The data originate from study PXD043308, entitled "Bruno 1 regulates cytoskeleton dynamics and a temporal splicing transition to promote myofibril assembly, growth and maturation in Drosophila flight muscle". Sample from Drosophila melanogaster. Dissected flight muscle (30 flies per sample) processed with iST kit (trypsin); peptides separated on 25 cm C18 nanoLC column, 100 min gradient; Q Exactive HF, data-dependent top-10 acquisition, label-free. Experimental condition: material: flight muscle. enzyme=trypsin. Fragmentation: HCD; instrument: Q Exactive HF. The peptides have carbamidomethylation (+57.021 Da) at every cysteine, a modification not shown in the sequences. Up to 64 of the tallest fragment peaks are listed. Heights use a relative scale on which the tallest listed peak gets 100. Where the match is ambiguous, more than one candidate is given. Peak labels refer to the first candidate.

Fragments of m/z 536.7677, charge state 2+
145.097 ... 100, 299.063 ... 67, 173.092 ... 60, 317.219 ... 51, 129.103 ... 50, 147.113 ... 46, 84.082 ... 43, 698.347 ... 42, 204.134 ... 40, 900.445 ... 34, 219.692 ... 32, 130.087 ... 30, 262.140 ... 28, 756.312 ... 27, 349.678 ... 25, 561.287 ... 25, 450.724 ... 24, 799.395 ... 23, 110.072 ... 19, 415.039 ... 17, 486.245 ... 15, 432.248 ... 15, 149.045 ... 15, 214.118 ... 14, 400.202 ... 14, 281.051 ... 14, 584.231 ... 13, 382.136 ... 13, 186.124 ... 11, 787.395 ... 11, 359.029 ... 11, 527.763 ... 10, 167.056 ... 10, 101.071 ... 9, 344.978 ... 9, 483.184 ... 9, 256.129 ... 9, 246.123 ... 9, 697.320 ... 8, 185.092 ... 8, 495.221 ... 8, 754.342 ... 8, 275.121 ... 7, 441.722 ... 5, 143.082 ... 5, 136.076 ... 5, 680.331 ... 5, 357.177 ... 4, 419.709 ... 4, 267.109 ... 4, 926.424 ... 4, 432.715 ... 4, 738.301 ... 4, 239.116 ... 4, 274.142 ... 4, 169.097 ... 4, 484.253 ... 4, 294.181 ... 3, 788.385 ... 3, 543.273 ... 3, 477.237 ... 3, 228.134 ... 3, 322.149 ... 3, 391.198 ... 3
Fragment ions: 145.10: a2+ | 173.09: b2+ | 317.22: y3+ | 129.10: y1-H2O+ | 147.11: y1+ | 84.08: imm. K-NH3 | 698.35: y6+ | 204.13: y2+ | 900.45: y8+ | 130.09: y1-NH3+ | 756.31: b7+ | 349.68: y6++ | 561.29: y5+ | 450.72: y8++ | 799.40: y7+ | 110.07: imm. H | 486.25: y9++ | 432.25: y4+ | 400.20: y7++ | 382.14: int(HED) | 186.12: y2-H2O+ | 527.76: p-H2O++ | 483.18: int(THED) | 256.13: b3-H2O+ | 495.22: int(HEDL) | 441.72: y8-H2O++ | 680.33: y6-H2O+ | 357.18: b4-H2O+ | 267.11: int(HE) | 926.42: b9+ | 738.30: b7-H2O+ | 239.12: int(TH) | 274.14: b3+ | 543.27: y5-H2O+ | 477.24: y9-H2O++ | 391.20: y7-H2O++
Candidate peptides:
1. TATTHEDLGK [confident, 99%]
Calculated mass: 1071.5197 Da
Mass error: +1.1 ppm
Bonds covered: 9 of 9
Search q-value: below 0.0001
Observed mass: 1071.521 Da